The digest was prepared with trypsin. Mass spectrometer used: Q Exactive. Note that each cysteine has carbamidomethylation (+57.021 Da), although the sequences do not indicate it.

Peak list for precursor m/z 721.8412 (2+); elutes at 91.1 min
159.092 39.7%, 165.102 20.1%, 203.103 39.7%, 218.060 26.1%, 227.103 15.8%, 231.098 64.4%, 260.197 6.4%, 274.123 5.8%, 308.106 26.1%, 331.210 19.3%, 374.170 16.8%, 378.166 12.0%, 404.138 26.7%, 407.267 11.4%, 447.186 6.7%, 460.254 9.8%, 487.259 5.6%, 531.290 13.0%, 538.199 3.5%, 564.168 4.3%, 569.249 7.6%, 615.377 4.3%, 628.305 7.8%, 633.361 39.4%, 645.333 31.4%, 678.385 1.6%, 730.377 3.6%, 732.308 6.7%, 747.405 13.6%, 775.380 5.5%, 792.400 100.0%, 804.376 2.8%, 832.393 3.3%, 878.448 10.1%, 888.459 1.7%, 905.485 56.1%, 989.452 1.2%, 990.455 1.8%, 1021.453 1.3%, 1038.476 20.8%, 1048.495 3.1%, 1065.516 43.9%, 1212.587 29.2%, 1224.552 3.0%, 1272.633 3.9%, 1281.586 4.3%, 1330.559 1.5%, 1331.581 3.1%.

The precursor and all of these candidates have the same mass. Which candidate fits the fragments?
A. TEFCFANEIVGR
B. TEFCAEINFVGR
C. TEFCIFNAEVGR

C
Match counts for b and y ions: 7 for A, 7 for B and 11 for C.

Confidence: 0.99
Marked peaks:
| m/z | ion |
|---|---|
| 203.103 | a2 |
| 231.098 | b2 |
| 274.123 | int(CI) |
| 308.106 | int(FC) |
| 331.210 | y3 |
| 378.166 | b3 |
| 460.254 | y4 |
| 531.290 | y5 |
| 538.199 | b4 |
| 628.305 | y6-NH3 |
| 645.333 | y6 |
| 775.380 | y7-NH3 |
| 792.400 | y7 |
| 888.459 | y8-NH3 |
| 905.485 | y8 |
| 1048.495 | y9-NH3 |
| 1065.516 | y9 |
| 1212.587 | y10 |